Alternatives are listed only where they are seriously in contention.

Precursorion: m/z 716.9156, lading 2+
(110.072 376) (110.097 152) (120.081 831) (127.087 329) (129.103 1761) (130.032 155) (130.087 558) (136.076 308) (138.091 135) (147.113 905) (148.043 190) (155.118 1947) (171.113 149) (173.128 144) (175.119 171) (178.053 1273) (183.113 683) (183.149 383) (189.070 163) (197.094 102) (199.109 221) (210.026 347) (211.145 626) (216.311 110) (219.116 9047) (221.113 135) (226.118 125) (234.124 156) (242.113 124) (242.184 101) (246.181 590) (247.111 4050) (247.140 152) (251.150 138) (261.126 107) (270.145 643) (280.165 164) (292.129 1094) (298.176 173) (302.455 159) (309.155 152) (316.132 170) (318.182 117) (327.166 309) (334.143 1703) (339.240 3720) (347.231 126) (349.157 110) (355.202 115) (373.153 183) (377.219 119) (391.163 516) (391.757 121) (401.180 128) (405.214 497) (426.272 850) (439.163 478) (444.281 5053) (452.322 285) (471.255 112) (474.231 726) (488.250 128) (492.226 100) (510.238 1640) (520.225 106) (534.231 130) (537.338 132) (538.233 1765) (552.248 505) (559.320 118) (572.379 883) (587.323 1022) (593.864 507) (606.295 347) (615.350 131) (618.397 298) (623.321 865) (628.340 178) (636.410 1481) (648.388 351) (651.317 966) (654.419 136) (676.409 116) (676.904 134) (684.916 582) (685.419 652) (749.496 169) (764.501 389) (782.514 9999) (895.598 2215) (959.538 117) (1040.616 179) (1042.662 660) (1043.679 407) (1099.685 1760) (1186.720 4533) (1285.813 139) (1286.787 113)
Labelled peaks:
- y1, 147.113
- y2, 246.181
- y3, 347.231
- y4, 444.281
- y5, 572.379
- y7, 782.514
- y7²⁺, 391.757
- y8, 895.598
- y9, 1042.662
- y10, 1099.685
- y11, 1186.720
- y11²⁺, 593.864
- b2, 247.111
- b3, 334.143
- b4, 391.163
- b5, 538.233
- b6, 651.317
- y1-H2O, 129.103
- y1-NH3, 130.087
- y4-H2O, 426.272
- y7-H2O, 764.501
- b2-CH4SO, 183.113
- b3-CH4SO, 270.145
- b3-H2O, 316.132
- b4-CH4SO, 327.166
- b4-H2O, 373.153
- b5-CH4SO, 474.231
- b5-H2O, 520.225
- b6-CH4SO, 587.323
- a2, 219.116
- a5, 510.238
- a6, 623.321
- p-CH4SO²⁺, 684.916
- int(PT-CO), 171.113
- int(IP-CO), 183.149
- int(PT), 199.109
- int(IP), 211.145
- int(LK), 242.184
- int(PTV-H2O), 280.165
- int(SGF), 292.129
- int(PTV), 298.176
- int(GFI), 318.182
- int(PLK), 339.240
- int(SGFI), 405.214
- int(IPLK), 452.322
- int(PLKPT), 537.338
- int(PLKPTV), 636.410
- imm(F), 120.081
- p-CH4SO²⁺ 13C, 685.419
Suggested sequence: M(+15.99)VSGFIPLKPTVK, probability 0.99
Modified residues: oxidation on M1 | Theoretical neutral mass: 1431.8160 Da | Precursor mass error: +0.5 ppm | Intensity explained: 85% | Cleavages seen: 10 of 12 | Measured neutral mass: 1431.817 Da

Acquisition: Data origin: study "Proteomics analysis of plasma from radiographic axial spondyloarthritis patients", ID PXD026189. Origin (species): Homo sapiens. Experimental condition: material: depleted plasma; treatment: adalimumab; clinical group: axial spondyloarthritis, responder. The proteins were cleaved with trypsin. Mass spectrometer: Q Exactive HF.